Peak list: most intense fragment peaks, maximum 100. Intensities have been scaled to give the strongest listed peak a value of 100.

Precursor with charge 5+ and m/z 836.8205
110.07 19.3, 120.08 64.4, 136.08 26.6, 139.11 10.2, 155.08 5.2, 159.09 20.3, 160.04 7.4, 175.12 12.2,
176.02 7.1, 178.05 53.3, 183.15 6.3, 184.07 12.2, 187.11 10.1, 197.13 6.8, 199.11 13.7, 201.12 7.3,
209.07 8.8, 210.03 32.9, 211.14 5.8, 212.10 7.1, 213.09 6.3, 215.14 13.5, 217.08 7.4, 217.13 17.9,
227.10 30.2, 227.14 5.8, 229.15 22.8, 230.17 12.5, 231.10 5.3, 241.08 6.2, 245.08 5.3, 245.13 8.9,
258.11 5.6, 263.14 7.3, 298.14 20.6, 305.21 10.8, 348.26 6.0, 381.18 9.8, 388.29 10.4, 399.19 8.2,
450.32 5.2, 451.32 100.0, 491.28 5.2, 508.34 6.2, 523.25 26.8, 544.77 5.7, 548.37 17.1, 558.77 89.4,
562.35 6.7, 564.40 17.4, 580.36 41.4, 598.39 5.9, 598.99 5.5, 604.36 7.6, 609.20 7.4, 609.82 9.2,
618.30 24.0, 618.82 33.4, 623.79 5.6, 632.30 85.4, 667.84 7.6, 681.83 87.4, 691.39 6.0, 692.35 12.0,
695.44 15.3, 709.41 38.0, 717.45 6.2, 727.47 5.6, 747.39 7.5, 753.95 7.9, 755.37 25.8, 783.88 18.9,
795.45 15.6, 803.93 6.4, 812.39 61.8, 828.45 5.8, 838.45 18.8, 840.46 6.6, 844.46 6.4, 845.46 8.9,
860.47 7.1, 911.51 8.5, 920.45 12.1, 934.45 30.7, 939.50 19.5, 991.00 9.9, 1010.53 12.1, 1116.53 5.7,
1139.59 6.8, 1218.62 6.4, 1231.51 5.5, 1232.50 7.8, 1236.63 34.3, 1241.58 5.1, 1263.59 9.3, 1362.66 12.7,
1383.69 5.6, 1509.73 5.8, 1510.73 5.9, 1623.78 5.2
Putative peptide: [TMTpro]-ADHSSENAFVFGGPFLTDESSLLAFPEATEEEK[TMTpro]
Probability correct: 70%
Alternatives: [TMTpro]-ADHASENSFVFGGPFLTDESSLLAFPEATEEEK[TMTpro], 25%
The fragments do not clearly separate these candidates.
Neutral mass: 4179.066 Da
Interpreted peaks (first sequence): 110.07 immonium H | 120.08 immonium F | 155.08 int GP | 197.13 int LT-H2O | 199.11 int PE-CO | 201.12 int SL | 212.10 int GGP | 213.09 int TE-H2O | 215.14 int LT | 217.08 int SE | 217.13 int PF-CO | 227.10 int PE | 231.10 int TE | 245.08 int DE | 245.13 int PF | 298.14 int PEA | 305.21 intact tag | 348.26 a1 | 399.19 int PEAT | 451.32 y1 | 491.28 b2 | 523.25 b7^2+ | 558.77 b8^2+ | 562.35 y2-H2O | 580.36 y2 | 609.82 y8-H2O^2+ | 618.82 y8^2+ | 623.79 b9-NH3^2+ | 632.30 b9^2+ | 681.83 b10^2+ | 691.39 y3-H2O | 692.35 y9^2+ | 709.41 y3 | 755.37 b11^2+ | 783.88 b12^2+ | 812.39 b13^2+ | 838.45 y4 | 934.45 b15^2+ | 939.50 y5 | 991.00 b16^2+ | 1010.53 y6 | 1116.53 b8 | 1218.62 y8-H2O | 1236.63 y8 | 1241.58 b21-H2O^2+ | 1263.59 b9 | 1362.66 b10 | 1383.69 y9 | 1509.73 b11 | 1510.73 b11 13C | 1623.78 b13

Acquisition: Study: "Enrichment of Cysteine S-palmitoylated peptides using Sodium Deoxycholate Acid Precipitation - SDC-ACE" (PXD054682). The study covers Acyrthosiphon pisum and Mus musculus. Sample conditions: material: tissue membrane protein fraction (pooled TMT mix of six tissues); tmt channels: kidney, heart, brain, liver, brown adipose tissue, white adipose tissue (2 replicates each), tissue mixture; extract: SDC-ACE enriched de-palmitoylated peptides; method: TMTpro labelling, high pH RP fractionation, Orbitrap Exploris 480, HCD; fraction: high pH fraction 05. Proteolysis was carried out with trypsin. The spectra were recorded with HCD fragmentation.